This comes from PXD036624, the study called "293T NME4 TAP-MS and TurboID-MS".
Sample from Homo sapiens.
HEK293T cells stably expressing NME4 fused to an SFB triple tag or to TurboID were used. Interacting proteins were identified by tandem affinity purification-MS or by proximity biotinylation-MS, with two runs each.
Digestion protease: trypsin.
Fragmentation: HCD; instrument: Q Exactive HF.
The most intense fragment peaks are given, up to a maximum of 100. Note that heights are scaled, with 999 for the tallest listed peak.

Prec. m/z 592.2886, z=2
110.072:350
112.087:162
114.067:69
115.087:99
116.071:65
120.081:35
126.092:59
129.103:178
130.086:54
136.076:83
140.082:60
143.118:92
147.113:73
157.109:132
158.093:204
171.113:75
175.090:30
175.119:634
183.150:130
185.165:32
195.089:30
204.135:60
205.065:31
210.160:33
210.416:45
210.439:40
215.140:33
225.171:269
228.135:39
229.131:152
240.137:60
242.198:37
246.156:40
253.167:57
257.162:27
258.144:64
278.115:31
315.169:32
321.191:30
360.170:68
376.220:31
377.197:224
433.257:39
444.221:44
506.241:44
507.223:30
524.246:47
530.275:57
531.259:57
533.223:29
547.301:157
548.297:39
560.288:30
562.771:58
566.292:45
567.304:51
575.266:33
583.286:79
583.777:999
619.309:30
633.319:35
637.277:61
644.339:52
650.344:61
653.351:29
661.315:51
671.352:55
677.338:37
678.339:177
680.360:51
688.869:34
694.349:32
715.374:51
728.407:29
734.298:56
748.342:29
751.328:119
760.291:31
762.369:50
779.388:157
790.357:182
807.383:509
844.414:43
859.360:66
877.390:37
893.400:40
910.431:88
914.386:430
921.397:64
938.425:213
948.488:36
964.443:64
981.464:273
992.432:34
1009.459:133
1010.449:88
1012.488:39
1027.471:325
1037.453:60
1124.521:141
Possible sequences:
1. RIYNMEMAR | 99%
PTMs: none
Mass error: -1.0 ppm
Explained intensity: 62%
Cleavages seen: 8 of 8
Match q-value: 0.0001
Taxon: Homo sapiens
Marked peaks:
| m/z | ion |
|---|---|
| 112.09 | imm R-NH3 |
| 136.08 | imm Y |
| 157.11 | y1-H2O |
| 158.09 | y1-NH3 |
| 175.12 | y1 |
| 229.13 | y2-NH3 |
| 242.20 | a2 |
| 246.16 | y2 |
| 253.17 | b2-NH3 |
| 278.12 | int YN |
| 360.17 | y3-NH3 |
| 377.20 | y3 |
| 433.26 | b3 |
| 506.24 | y4 |
| 530.28 | b4-NH3 |
| 547.30 | b4 |
| 583.29 | prec-H2O^2 |
| 583.78 | prec-NH3^2 |
| 637.28 | y5 |
| 650.34 | a5 |
| 661.32 | b5-NH3 |
| 678.34 | b5 |
| 734.30 | y6-NH3 |
| 751.33 | y6 |
| 779.39 | a6 |
| 790.36 | b6-NH3 |
| 807.38 | b6 |
| 910.43 | a7 |
| 914.39 | y7 |
| 921.40 | b7-NH3 |
| 938.43 | b7 |
| 981.46 | a8 |
| 992.43 | b8-NH3 |
| 1009.46 | b8 |
| 1010.45 | y8-NH3 |
| 1027.47 | y8 |